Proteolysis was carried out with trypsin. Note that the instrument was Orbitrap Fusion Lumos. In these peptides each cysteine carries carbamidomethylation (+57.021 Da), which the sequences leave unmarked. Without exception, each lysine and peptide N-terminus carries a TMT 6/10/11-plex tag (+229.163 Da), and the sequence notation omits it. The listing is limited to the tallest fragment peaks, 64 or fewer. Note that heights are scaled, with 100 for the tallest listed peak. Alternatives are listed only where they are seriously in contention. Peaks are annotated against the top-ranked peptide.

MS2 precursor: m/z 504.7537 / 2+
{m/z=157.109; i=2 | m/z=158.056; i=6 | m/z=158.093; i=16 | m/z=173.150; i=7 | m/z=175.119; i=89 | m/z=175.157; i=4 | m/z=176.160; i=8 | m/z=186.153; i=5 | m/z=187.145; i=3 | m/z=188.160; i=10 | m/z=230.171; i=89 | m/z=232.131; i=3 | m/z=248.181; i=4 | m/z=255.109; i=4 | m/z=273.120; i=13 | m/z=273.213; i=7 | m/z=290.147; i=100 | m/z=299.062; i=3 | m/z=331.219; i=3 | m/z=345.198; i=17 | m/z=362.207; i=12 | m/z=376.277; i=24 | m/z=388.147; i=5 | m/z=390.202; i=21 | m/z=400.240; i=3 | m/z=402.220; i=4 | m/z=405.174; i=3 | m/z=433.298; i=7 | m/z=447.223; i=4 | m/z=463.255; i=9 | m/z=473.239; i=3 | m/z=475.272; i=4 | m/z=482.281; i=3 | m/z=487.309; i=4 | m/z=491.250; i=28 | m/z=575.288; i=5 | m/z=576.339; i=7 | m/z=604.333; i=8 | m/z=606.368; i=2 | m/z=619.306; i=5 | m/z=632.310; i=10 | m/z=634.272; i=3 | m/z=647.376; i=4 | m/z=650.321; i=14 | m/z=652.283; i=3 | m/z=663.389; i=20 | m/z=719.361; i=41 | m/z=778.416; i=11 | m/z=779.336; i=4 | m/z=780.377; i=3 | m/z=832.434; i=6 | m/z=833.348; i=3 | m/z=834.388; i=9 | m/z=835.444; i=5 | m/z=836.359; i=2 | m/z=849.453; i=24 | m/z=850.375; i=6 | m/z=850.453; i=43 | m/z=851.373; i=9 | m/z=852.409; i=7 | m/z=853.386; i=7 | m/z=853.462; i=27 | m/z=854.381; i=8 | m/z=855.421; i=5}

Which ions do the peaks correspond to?
mz,ion
175.119,y1
290.147,y2
405.174,y3
491.250,b3
604.333,b4
719.361,b5
834.388,b6
157.109,y1-H2O
158.093,y1-NH3
273.120,y2-NH3
388.147,y3-NH3
473.239,b3-H2O
463.255,a3
576.339,a4
230.171,intact tag

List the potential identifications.
M[+15.9949]GGLDDR
Estimated probability: 0.99
Also possible: none

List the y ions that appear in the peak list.
y1, y2 and y3.

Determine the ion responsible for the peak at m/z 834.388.
The peak at m/z 834.388 belongs to b6, i.e. the first 6 residues (MGGLDD), charge 1+.

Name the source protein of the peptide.
Chondroitin sulfate proteoglycan 4B (Cspg4b, F6RXI4), residues 330 to 336.

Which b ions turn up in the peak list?
b3, b4, b5 and b6.